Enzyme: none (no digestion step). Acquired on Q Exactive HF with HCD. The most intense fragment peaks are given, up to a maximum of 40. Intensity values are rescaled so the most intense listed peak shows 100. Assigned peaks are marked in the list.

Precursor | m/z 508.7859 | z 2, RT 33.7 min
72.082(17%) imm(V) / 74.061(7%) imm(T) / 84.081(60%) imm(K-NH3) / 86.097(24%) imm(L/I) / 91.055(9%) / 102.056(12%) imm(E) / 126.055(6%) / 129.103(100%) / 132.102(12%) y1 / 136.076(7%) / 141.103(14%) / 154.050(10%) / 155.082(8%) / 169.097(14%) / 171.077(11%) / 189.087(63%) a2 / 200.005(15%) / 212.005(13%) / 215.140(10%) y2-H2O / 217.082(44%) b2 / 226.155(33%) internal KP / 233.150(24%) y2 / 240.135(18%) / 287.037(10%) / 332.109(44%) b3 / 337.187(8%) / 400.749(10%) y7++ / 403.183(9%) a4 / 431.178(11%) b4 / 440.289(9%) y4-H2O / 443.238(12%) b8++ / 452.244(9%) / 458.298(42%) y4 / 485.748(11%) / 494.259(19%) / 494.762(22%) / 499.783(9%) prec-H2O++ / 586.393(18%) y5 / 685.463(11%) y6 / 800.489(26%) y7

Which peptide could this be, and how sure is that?
SEDVKPKTL, 99%

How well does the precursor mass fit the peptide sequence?
By calculation the m/z is 508.7848, which means an error of +2.2 ppm.

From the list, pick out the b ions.
b2, b3, b4 and b8.

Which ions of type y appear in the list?
y1, y2, y4, y5, y6 and y7.